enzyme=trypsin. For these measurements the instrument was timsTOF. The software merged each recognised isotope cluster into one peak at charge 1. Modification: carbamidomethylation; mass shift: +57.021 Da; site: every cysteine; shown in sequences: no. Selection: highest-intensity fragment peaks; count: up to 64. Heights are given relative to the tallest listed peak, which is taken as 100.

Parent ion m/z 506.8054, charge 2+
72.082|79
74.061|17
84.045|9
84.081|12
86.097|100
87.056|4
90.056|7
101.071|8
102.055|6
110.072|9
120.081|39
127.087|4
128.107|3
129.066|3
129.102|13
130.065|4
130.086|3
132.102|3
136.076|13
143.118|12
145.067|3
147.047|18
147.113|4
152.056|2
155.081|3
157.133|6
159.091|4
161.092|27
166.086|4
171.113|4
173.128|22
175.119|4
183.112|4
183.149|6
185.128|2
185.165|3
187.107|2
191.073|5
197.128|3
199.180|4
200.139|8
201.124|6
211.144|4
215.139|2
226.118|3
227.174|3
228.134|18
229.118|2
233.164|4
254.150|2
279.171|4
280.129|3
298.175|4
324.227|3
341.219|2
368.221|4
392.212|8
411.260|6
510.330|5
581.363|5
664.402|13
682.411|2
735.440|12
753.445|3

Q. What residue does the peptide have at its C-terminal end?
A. The residue is alanine (A).

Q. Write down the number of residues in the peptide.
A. Number of residues: 11.

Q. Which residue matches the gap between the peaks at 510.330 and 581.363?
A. The separation is 71.033, consistent with alanine (A) at residue mass 71.037.

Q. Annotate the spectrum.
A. immonium L/I (86.097) | immonium V (72.082) | y2 (161.092) | immonium T (74.061) | b7-H2O (664.402) | int(VA-CO) (143.118) | b8-H2O (735.440) | y1 (90.056) | int(PI-CO) (183.149) | b4 (411.260) | b5 (510.330) | b6 (581.363) | b3 (298.175) | int(PI) (211.144) | int(IL-CO) (199.180) | int(VA) (171.113) | int(PIL) (324.227) | b8 (753.445) | int(IL) (227.174) | b7 (682.411)

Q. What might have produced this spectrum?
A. SPILVATAVAA (confidence 98%)

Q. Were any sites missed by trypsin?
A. None were missed.

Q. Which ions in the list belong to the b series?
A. b3, b4, b5, b6, b7 and b8.

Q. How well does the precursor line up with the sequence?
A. Against the calculated m/z of 506.8055, the error is -0.2 ppm.